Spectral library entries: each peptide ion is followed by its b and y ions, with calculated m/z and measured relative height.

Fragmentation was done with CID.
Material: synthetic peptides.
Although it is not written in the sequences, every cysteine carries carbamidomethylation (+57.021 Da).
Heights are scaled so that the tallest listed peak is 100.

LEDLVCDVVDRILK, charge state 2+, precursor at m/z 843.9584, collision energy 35
243.134, 5.6% = b2 / 260.197, 6.3% = y2 / 358.161, 32.0% = b3
373.281, 7.0% = y3 / 471.245, 15.7% = b4 / 479.290, 3.2% = y8++
529.382, 72.8% = y4 / 559.305, 9.8% = y9++ / 570.313, 14.0% = b5
608.840, 15.9% = y10++ / 644.409, 25.3% = y5 / 657.822, 45.0% = b11++
665.382, 78.5% = y11++ / 714.364, 43.6% = b12++ / 722.895, 80.7% = y12++
730.344, 10.7% = b6 / 743.477, 31.8% = y6 / 770.906, 7.7% = b13++
787.416, 23.6% = y13++ / 845.371, 1.4% = b7 / 944.439, 16.2% = b8
957.573, 35.9% = y8 / 1043.508, 10.9% = b9 / 1117.603, 100.0% = y9
1158.535, 21.7% = b10 / 1216.672, 33.6% = y10 / 1314.636, 15.2% = b11
1329.756, 4.0% = y11 / 1427.720, 41.0% = b12 / 1444.783, 13.1% = y12
1540.804, 46.1% = b13 / 1573.825, 0.3% = y13

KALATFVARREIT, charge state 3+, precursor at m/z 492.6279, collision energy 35
157.115, 0.1% = b3++ / 200.139, 0.5% = b2 / 233.150, 0.1% = y2
243.158, 0.1% = b5++ / 313.223, 0.1% = b3 / 362.192, 0.1% = y3
366.226, 0.1% = b7++ / 373.219, 0.1% = y6++ / 384.261, 0.2% = b4
422.754, 0.1% = y7++ / 479.795, 0.2% = b9++ / 485.308, 0.1% = b5
496.288, 0.1% = y8++ / 518.293, 0.2% = y4 / 546.812, 4.2% = y9++
557.846, 0.1% = b10++ / 582.330, 11.8% = y10++ / 622.367, 0.8% = b11++
632.377, 0.1% = b6 / 638.872, 25.3% = y11++ / 674.391, 100.0% = y12++
674.394, 100.0% = y5 / 745.432, 0.1% = y6 / 844.500, 0.1% = y7

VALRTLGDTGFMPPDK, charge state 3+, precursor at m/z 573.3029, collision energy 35
171.113, 2.5% = b2 / 180.100, 0.2% = y3++ / 228.626, 2.8% = y4++
262.140, 0.6% = y2 / 271.176, 0.5% = b5++ / 284.197, 2.0% = b3
294.147, 4.6% = y5++ / 327.719, 7.9% = b6++ / 356.229, 1.9% = b7++
359.193, 4.7% = y3 / 367.681, 9.5% = y6++ / 396.191, 1.7% = y7++
413.743, 5.8% = b8++ / 440.298, 1.7% = b4 / 446.715, 14.8% = y8++
456.245, 100.0% = y4 / 464.267, 35.6% = b9++ / 492.777, 28.4% = b10++
504.229, 2.3% = y9++ / 532.740, 5.0% = y10++ / 541.346, 12.4% = b5
566.311, 14.5% = b11++ / 587.286, 48.8% = y5 / 589.282, 4.0% = y11++
631.832, 62.0% = b12++ / 639.805, 2.5% = y12++ / 654.430, 8.7% = b6
680.358, 3.4% = b13++ / 711.451, 6.3% = b7 / 717.856, 5.6% = y13++
728.884, 4.7% = b14++ / 734.354, 30.0% = y6 / 774.398, 48.9% = y14++
786.398, 3.7% = b15++ / 791.376, 33.9% = y7 / 809.917, 7.2% = y15++
826.478, 9.6% = b8 / 892.423, 3.7% = y8 / 927.526, 6.0% = b9
984.547, 8.8% = b10 / 1007.450, 0.5% = y9 / 1064.472, 2.4% = y10
1131.616, 7.8% = b11 / 1262.656, 1.1% = b12 / 1278.604, 0.2% = y12

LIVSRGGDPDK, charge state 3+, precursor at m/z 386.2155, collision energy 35
131.574, 0.2% = y2++ / 147.113, 2.6% = y1 / 180.100, 4.2% = y3++
227.175, 100.0% = b2 / 237.613, 0.2% = y4++ / 262.140, 2.8% = y2
266.124, 0.4% = y5++ / 285.192, 2.8% = b5++ / 294.635, 0.4% = y6++
313.703, 0.7% = b6++ / 326.244, 5.0% = b3 / 342.214, 1.1% = b7++
359.193, 58.6% = y3 / 372.685, 3.4% = y7++ / 399.727, 15.9% = b8++
413.276, 0.6% = b4 / 448.253, 2.6% = b9++ / 465.736, 6.8% = y9++
474.219, 1.9% = y4 / 505.767, 4.4% = b10++ / 522.278, 37.4% = y10++
531.241, 1.0% = y5 / 569.377, 0.5% = b5 / 588.262, 1.4% = y6
626.398, 0.1% = b6 / 683.420, 0.1% = b7 / 744.363, 0.1% = y7
798.447, 0.7% = b8 / 831.396, 0.1% = y8

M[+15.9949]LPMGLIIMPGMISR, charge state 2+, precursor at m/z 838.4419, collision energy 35
261.127, 0.9% = b2 / 262.151, 4.4% = y2 / 358.180, 0.3% = b3
375.235, 6.2% = y3 / 396.199, 0.8% = y7++ / 489.220, 2.6% = b4
506.276, 4.2% = y4 / 546.241, 5.0% = b5 / 563.297, 4.7% = y5
565.825, 1.6% = y10++ / 594.336, 0.5% = y11++ / 659.326, 27.4% = b6
660.350, 79.8% = y6 / 708.382, 100.0% = y13++ / 764.924, 6.2% = y14++
772.410, 44.6% = b7 / 791.390, 58.1% = y7 / 885.494, 34.4% = b8
904.474, 52.2% = y8 / 1016.534, 51.9% = b9 / 1017.558, 56.3% = y9
1113.587, 6.8% = b10 / 1130.642, 14.4% = y10 / 1170.608, 0.8% = b11
1187.664, 10.2% = y11 / 1301.649, 5.4% = b12 / 1318.704, 2.1% = y12
1414.733, 11.4% = b13 / 1415.757, 20.6% = y13 / 1501.765, 1.9% = b14
1528.841, 3.0% = y14

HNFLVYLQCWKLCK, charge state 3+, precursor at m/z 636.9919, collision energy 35
200.092, 0.5% = b3++ / 252.109, 17.8% = b2 / 256.634, 0.4% = b4++
306.169, 1.5% = b5++ / 307.143, 11.5% = y2 / 367.705, 3.8% = y5++
387.700, 5.5% = b6++ / 399.178, 5.5% = b3 / 420.228, 21.1% = y3
444.242, 7.1% = b7++ / 508.272, 3.0% = b8++ / 511.749, 4.6% = y7++
512.262, 18.8% = b4 / 548.323, 15.4% = y4 / 568.291, 13.6% = y8++
588.287, 9.3% = b9++ / 611.330, 52.0% = b5 / 649.823, 16.0% = y9++
681.327, 3.0% = b10++ / 699.357, 17.1% = y10++ / 734.402, 22.7% = y5
745.374, 1.7% = b11++ / 755.899, 29.5% = y11++ / 774.393, 52.6% = b6
801.916, 16.7% = b12++ / 829.433, 81.8% = y12++ / 881.931, 7.3% = b13++
886.455, 100.0% = y13++ / 887.477, 54.1% = b7 / 894.432, 39.6% = y6
1015.536, 11.1% = b8 / 1022.491, 21.1% = y7 / 1135.575, 9.2% = y8
1175.567, 5.2% = b9 / 1298.638, 6.0% = y9 / 1361.646, 2.7% = b10
1397.707, 1.3% = y10 / 1489.741, 0.2% = b11 / 1510.791, 0.2% = y11
1602.825, 0.3% = b12

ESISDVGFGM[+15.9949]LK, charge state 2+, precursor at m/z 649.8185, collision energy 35
217.082, 3.6% = b2 / 260.197, 3.8% = y2 / 330.166, 2.4% = b3
384.210, 1.5% = y7++ / 407.232, 5.7% = y3 / 417.198, 1.8% = b4
441.723, 1.8% = y8++ / 464.254, 27.9% = y4 / 485.239, 6.6% = y9++
532.225, 7.5% = b5 / 541.781, 13.2% = y10++ / 585.297, 15.9% = y11++
611.322, 22.8% = y5 / 631.293, 54.0% = b6 / 668.344, 100.0% = y6
688.315, 11.1% = b7 / 767.412, 23.2% = y7 / 835.383, 5.7% = b8
882.439, 15.1% = y8 / 892.405, 1.5% = b9 / 969.471, 31.9% = y9
1039.440, 3.5% = b10 / 1082.555, 6.3% = y10 / 1152.524, 4.8% = b11
1169.587, 1.9% = y11

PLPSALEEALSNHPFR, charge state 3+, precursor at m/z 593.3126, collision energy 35
175.119, 0.1% = y1 / 210.124, 0.1% = y3++ / 211.144, 4.1% = b2
278.653, 0.1% = y4++ / 308.197, 0.1% = b3 / 322.187, 0.1% = y2
395.229, 0.1% = b4 / 419.240, 0.9% = y3 / 435.733, 0.2% = y7++
466.266, 0.2% = b5 / 471.251, 0.5% = y8++ / 535.773, 0.2% = y9++
556.299, 0.7% = y4 / 579.350, 0.7% = b6 / 656.836, 1.0% = y11++
670.342, 0.2% = y5 / 680.349, 0.4% = b13++ / 692.354, 1.0% = y12++
708.393, 0.1% = b7 / 728.875, 0.1% = b14++ / 735.870, 1.4% = y13++
757.374, 0.6% = y6 / 784.397, 100.0% = y14++ / 802.409, 0.2% = b15++
837.435, 0.1% = b8 / 840.939, 1.5% = y15++ / 870.458, 0.2% = y7
908.472, 0.1% = b9 / 941.495, 0.2% = y8 / 1021.556, 0.1% = b10
1070.538, 0.1% = y9 / 1108.589, 0.1% = b11 / 1199.580, 0.1% = y10
1312.664, 0.1% = y11

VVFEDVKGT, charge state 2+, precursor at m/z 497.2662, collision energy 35
177.087, 1.0% = y2 / 199.144, 28.3% = b2 / 202.629, 0.1% = y4++
260.142, 0.1% = y5++ / 305.182, 3.9% = y3 / 324.664, 0.1% = y6++
346.213, 4.7% = b3 / 398.198, 37.6% = y7++ / 404.250, 4.6% = y4
409.226, 0.3% = b7++ / 437.737, 1.5% = b8++ / 447.732, 2.2% = y8++
475.255, 4.5% = b4 / 519.277, 10.4% = y5 / 590.282, 3.4% = b5
648.320, 13.3% = y6 / 689.350, 5.2% = b6 / 795.388, 100.0% = y7
817.445, 3.6% = b7 / 874.467, 2.3% = b8 / 894.457, 2.0% = y8

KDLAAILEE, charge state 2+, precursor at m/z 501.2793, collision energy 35
148.060, 10.3% = y1 / 214.629, 0.2% = b4++ / 244.129, 5.7% = b2
250.147, 0.1% = b5++ / 277.103, 23.7% = y2 / 306.689, 0.2% = b6++
357.213, 7.6% = b3 / 363.231, 5.8% = b7++ / 390.187, 63.5% = y3
427.753, 37.4% = b8++ / 428.250, 37.4% = b4 / 499.287, 0.1% = b5
503.271, 0.6% = y4 / 574.308, 10.6% = y5 / 612.372, 100.0% = b6
645.345, 4.0% = y6 / 725.456, 66.0% = b7 / 758.429, 0.9% = y7
854.498, 64.7% = b8 / 873.456, 0.4% = y8

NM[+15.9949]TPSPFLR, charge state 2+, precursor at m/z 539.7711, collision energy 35
175.119, 2.6% = y1 / 262.086, 45.8% = b2 / 288.203, 1.6% = y2
310.182, 0.4% = y5++ / 358.708, 2.6% = y6++ / 363.133, 22.1% = b3
409.232, 1.9% = y7++ / 435.271, 1.0% = y3 / 460.186, 1.4% = b4
482.750, 2.9% = y8++ / 532.324, 12.4% = y4 / 547.218, 1.2% = b5
619.356, 4.1% = y5 / 644.271, 0.6% = b6 / 716.409, 100.0% = y6
791.339, 0.5% = b7 / 817.457, 55.8% = y7 / 904.423, 2.1% = b8
964.492, 0.3% = y8